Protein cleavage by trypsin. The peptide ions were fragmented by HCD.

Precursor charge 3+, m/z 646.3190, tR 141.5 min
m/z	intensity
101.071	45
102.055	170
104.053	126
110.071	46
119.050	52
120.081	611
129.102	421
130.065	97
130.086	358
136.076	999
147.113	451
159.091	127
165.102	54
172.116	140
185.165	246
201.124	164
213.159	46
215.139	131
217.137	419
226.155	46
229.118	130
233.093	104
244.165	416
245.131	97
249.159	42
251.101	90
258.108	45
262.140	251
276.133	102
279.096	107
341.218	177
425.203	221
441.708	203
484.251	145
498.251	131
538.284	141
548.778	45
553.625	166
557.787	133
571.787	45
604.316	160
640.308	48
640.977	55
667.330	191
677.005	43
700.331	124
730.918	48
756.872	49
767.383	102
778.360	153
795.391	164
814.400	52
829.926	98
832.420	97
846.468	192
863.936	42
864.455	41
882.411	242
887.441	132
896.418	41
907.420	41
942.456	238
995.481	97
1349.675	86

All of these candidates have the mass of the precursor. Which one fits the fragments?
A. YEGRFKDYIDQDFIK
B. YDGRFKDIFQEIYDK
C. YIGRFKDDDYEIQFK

Final answer: B, YDGRFKDIFQEIYDK. b and y ions matched to peaks: 3 for A, 18 for B and 5 for C.

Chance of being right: 0.99
Fragment annotation:
y1 147.113
y2 262.140
y3 425.203
y4 538.284
y5 667.330
y6 795.391
y7 942.456
y13(2+) 829.926
y13(3+) 553.625
y14(2+) 887.441
b2 279.096
b6 767.383
b7 882.411
b7(2+) 441.708
b8 995.481
b8(2+) 498.251
b9(2+) 571.787
b11(2+) 700.331
b12(2+) 756.872
y1-H2O 129.102
y1-NH3 130.086
y6-NH3 778.360
a2 251.101
prec-H2O(3+) 640.308
int(DI-CO) 201.124
int(DI) 229.118
int(QE) 258.108
int(FQ) 276.133
immonium Q 101.071
immonium E 102.055
immonium F 120.081
immonium Y 136.076